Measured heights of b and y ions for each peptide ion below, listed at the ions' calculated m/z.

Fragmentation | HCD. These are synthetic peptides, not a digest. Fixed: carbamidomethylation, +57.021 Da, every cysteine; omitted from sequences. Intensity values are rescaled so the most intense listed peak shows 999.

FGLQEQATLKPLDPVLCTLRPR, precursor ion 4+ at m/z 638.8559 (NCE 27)
<pre>
205.097 333 "b2"
318.181 166 "b3"
446.240 111 "b4"
479.606 166 "y12^3+"
522.305 83 "y13^3+"
556.324 666 "y9^2+"
575.282 28 "b5"
593.682 83 "y15^3+"
613.837 83 "y10^2+"
617.361 166 "y16^3+"
660.047 278 "y17^3+"
670.379 55 "y11^2+"
703.061 833 "y18^3+"
718.906 888 "y12^2+"
721.388 28 "b13^2+"
745.747 999 "y19^3+"
782.953 111 "y13^2+"
783.442 500 "y20^3+"
802.435 943 "y6"
839.495 55 "y14^2+"
890.019 55 "y15^2+"
925.538 55 "y16^2+"
988.510 28 "b9"
989.567 28 "y17^2+"
</pre>

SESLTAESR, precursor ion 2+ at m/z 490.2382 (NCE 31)
<pre>
175.119 60 "y1"
217.082 539 "b2"
262.151 220 "y2"
282.143 20 "y5^2+"
304.114 210 "b3"
391.194 100 "y3"
462.231 290 "y4"
518.246 10 "b5"
563.278 809 "y5"
676.362 260 "y6"
763.394 999 "y7"
</pre>

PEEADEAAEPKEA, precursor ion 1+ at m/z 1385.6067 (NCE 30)
<pre>
356.145 250 "b3"
427.182 380 "b4"
444.245 859 "y4"
542.209 470 "b5"
644.325 140 "y6"
742.289 380 "b7"
813.326 350 "b8"
942.369 999 "b9"
1296.559 260 "b12"
</pre>